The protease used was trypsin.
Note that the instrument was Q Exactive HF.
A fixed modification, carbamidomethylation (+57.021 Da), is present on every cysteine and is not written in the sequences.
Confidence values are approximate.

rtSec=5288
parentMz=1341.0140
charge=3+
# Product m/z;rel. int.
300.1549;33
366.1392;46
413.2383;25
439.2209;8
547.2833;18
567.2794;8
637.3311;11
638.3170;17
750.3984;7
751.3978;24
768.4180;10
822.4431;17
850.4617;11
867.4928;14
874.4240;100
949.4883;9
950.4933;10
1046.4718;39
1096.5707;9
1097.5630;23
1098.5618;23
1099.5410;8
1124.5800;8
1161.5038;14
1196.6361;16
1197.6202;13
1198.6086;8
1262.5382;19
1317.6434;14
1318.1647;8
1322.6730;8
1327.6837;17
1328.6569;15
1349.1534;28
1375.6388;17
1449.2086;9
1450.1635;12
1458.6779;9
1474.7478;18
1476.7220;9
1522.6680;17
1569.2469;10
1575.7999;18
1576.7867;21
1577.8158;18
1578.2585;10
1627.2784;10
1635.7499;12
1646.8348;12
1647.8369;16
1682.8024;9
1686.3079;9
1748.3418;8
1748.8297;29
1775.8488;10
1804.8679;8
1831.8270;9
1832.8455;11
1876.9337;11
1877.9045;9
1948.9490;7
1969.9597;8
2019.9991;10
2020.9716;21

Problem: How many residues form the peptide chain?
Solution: 37 amino acid residues.

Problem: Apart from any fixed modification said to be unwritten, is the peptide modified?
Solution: Yes. What should be reported: oxidation on M24.

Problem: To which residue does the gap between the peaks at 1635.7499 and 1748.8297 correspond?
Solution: Here the gap is 113.0798, a match for leucine or isoleucine (L/I) with its residue mass of 113.0841.

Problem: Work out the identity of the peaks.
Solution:
b3 300.1549
b4 413.2383
y5 547.2833
b7-NH3 751.3978
b7 768.4180
b8-NH3 850.4617
b8 867.4928
y8 874.4240
y10 1046.4718
b10 1124.5800
y11 1161.5038
y12 1262.5382
y25 2+ 1349.1534
y13 1375.6388
y27 2+ 1449.2086
y14 1522.6680
y29-NH3 2+ 1569.2469
y30 2+ 1627.2784
y15 1635.7499
y31-NH3 2+ 1682.8024
y32 2+ 1748.3418
y16 1748.8297
y33 2+ 1804.8679
y18 1948.9490
y19 2019.9991

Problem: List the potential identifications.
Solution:
  GIEILNQVQESLPELSNHASILIM[+15.9949]LTDGDPTEGVTDR - 0.99

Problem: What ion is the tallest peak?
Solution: The ion observed at m/z 874.4240 is y8. It represents the last 8 residues (PTEGVTDR), charge 1+.

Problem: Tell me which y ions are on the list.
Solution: y5, y8, y10, y11, y12, y13, y14, y15, y16, y18, y19, y25, y27, y30, y32 and y33.

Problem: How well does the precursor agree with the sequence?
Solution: Since the calculated m/z is 1341.0072, the error works out to +5.1 ppm.

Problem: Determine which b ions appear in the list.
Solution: b3, b4, b7, b8 and b10.